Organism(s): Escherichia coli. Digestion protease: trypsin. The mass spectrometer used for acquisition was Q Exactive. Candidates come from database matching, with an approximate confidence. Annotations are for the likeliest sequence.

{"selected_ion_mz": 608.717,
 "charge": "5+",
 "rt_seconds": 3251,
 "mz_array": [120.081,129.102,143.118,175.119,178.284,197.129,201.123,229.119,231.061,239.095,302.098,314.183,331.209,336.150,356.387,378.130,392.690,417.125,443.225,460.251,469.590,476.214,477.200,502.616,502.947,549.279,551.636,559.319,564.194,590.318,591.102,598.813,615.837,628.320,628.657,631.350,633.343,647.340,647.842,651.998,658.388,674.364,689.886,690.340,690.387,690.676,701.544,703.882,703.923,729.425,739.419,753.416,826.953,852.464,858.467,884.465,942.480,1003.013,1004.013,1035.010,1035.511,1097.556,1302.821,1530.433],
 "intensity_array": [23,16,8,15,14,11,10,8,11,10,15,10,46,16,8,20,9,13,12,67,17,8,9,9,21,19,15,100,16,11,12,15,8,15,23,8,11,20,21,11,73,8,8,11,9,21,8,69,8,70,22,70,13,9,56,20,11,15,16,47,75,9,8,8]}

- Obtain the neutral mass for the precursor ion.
  Applying (m/z − 1.00728) × 5 yields 3038.549 Da.

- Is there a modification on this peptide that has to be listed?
  Yes, the peptide is modified: oxidation on M4.

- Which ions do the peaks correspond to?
  y1+ 175.119, y3+ 331.209, y4+ 460.251, y5+ 559.319, y6+ 658.388, y7+ 729.425, y8+ 858.467, b5++ 336.150, b6++ 392.690, b10+ 1097.556, b10++ 549.279, b12++ 647.340, b13++ 703.882, b13+++ 469.590, b14++ 753.416, b14+++ 502.616, b15++ 826.953, b15+++ 551.636, b16++ 884.465, b17+++ 628.320, b18+++ 651.998, b19++ 1035.010, b19+++ 690.340, y3-NH3+ 314.183, y4-NH3+ 443.225, int(PV) 197.129, int(DI-CO) 201.123, int(DI) 229.119, int(DD) 231.061, int(DDA) 302.098, int(FDD) 378.130, int(DDAD) 417.125, int(VFDD) 477.200, imm(F) 120.081, b17+++ 13C 628.657, b12++ 13C 647.842, b19+++ 13C 690.676, b19++ 13C 1035.511

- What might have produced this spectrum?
  RTHM[+15.9949]ELGGKAPVIVFDDADIEAVVEGVR
Match confidence: 0.99
Also possible: none close